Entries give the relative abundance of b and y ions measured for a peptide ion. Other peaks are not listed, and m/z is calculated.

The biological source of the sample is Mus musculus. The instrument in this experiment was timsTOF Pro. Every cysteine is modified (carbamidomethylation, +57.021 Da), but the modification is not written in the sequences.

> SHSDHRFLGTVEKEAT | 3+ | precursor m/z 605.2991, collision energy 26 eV
312.130  46 = b3
320.145  88 = y3
427.157  70 = b4
448.240  38 = y4
490.738  46 = b8^2
569.773  46 = b10^2
619.307  49 = b11^2
676.351  43 = y6
683.829  100 = b12^2
694.370  57 = y12^2
747.876  46 = b13^2
751.884  57 = y13^2
777.399  59 = y7
795.400  64 = y14^2
812.397  86 = b14^2
834.420  51 = y8
847.916  42 = b15^2
1037.491  24 = b9

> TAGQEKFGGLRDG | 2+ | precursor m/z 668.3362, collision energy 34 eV
460.251  24 = y4
487.215  100 = b5
574.294  60 = y6
615.310  19 = b6
721.363  65 = y7
762.378  52 = b7
819.400  19 = b8
849.458  63 = y8
978.500  18 = y9
989.505  49 = b10

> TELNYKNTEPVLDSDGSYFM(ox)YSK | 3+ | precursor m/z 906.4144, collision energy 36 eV
344.182  21 = b3
397.208  39 = y3
458.225  33 = b4
544.244  28 = y4
547.262  100 = b9^2
595.788  59 = b10^2
600.747  37 = y10^2
621.288  31 = b5
645.322  58 = b11^2
658.261  33 = y11^2
691.312  54 = y5
701.864  53 = b12^2
714.803  48 = y12^2
749.383  46 = b6
759.378  55 = b13^2
764.337  51 = y13^2
802.894  56 = b14^2
812.864  90 = y14^2
854.375  29 = y6
860.407  69 = b15^2
863.426  16 = b7
888.918  13 = b16^2
932.434  48 = b17^2
941.407  47 = y7
964.473  20 = b8
998.429  44 = y8
1013.966  37 = b18^2
1048.978  29 = y18^2
1087.500  46 = b19^2
1093.516  38 = b9

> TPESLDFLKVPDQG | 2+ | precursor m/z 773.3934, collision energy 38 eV
328.150  40 = b3
415.182  46 = b4
416.178  81 = y4
515.246  48 = y5
528.266  89 = b5
643.293  84 = b6
643.341  62 = y6
903.493  100 = y8
1018.520  11 = y9
1031.541  56 = b9

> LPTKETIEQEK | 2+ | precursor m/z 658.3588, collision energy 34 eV
312.192  90 = b3
404.214  71 = y3
440.287  59 = b4
533.257  62 = y4
569.329  14 = b5
646.341  42 = y5
670.377  35 = b6
747.388  62 = y6
783.461  59 = b7
876.431  100 = y7
912.504  53 = b8
1004.526  50 = y8
1040.562  16 = b9

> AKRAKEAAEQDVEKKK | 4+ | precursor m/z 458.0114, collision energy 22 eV
342.711  79 = b6^2
356.240  56 = b3
378.230  86 = b7^2
403.303  43 = y3
413.748  83 = b8^2
437.753  46 = y7^2
478.270  82 = b9^2
502.275  79 = y8^2
532.345  100 = y4
537.793  62 = y9^2
542.299  47 = b10^2
555.373  44 = b5
573.312  47 = y10^2
599.812  80 = b11^2
631.414  80 = y5
637.833  85 = y11^2
684.415  61 = b6
713.868  63 = b13^2
746.441  31 = y6
755.452  66 = b7
826.489  51 = b8
955.532  27 = b9

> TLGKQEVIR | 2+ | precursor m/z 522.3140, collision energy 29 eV
387.271  26 = y3
516.314  26 = y4
528.314  28 = b5
644.373  65 = y5
657.357  37 = b6
756.425  54 = b7
772.468  36 = y6
829.489  100 = y7
869.509  15 = b8
942.573  10 = y8

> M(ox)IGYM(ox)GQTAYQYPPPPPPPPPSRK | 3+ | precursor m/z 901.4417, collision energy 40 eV
341.206  20 = y6^2
438.259  32 = y8^2
481.212  4 = b4
486.785  55 = y9^2
487.299  41 = y4
535.311  31 = y10^2
583.838  48 = y11^2
584.352  20 = y5
632.364  100 = y12^2
713.896  28 = y13^2
777.925  38 = y14^2
778.457  33 = y7
813.327  19 = b7
859.457  15 = y15^2
875.510  20 = y8
914.375  18 = b8
945.499  24 = y17^2
972.562  28 = y9
985.412  18 = b9
1069.615  18 = y10

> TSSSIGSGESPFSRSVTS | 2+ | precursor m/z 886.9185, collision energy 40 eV
363.151  87 = b4
393.198  67 = y4
476.235  86 = b5
549.299  66 = y5
620.289  66 = b7
636.331  100 = y6
677.310  52 = b8
806.353  46 = b9
880.452  74 = y8
893.385  43 = b10
967.484  11 = y9

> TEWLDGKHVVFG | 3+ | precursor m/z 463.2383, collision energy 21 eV
322.176  34 = y3
429.727  99 = y8^2
484.235  73 = b8^2
486.269  100 = y9^2
533.769  70 = b9^2
558.303  99 = y5
579.309  77 = y10^2
643.830  99 = y11^2
656.838  89 = b11^2
743.420  14 = y7
858.447  77 = y8
971.531  70 = y9

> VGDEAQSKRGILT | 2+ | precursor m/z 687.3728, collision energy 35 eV
401.167  71 = b4
472.204  100 = b5
559.356  41 = y5
600.262  15 = b6
687.451  9 = y6
774.483  64 = y7
815.389  40 = b8
902.542  33 = y8
973.579  64 = y9

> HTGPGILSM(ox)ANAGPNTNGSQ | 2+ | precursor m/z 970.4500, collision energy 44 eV
296.135  74 = b3
405.173  87 = y4
506.221  83 = y5
563.294  94 = b6
676.378  92 = b7
717.316  100 = y7
763.410  43 = b8
774.338  35 = y8
845.375  54 = y9
910.445  64 = b9
959.418  28 = y10
981.482  32 = b10
1030.455  8 = y11
1095.525  35 = b11

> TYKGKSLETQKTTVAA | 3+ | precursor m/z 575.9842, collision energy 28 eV
333.184  31 = b6^2
389.727  46 = b7^2
393.213  40 = b3
410.232  52 = y8^2
450.235  48 = b4
454.248  60 = b8^2
474.753  21 = y9^2
504.772  35 = b9^2
531.295  53 = y10^2
568.801  52 = b10^2
578.330  66 = b5
590.351  52 = y6
632.848  52 = b11^2
638.859  55 = y12^2
665.362  38 = b6
667.370  40 = y13^2
683.372  14 = b12^2
718.409  54 = y7
731.417  100 = y14^2
733.896  70 = b13^2
778.446  33 = b7
783.430  85 = b14^2
812.949  51 = y15^2
818.949  35 = b15^2
819.457  97 = y8
907.488  86 = b8
948.500  21 = y9
1008.536  32 = b9

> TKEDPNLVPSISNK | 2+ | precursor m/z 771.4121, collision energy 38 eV
348.188  100 = y3
359.193  88 = b3
474.219  92 = b4
571.272  67 = b5
645.357  55 = y6
897.468  37 = b8
1068.605  95 = y10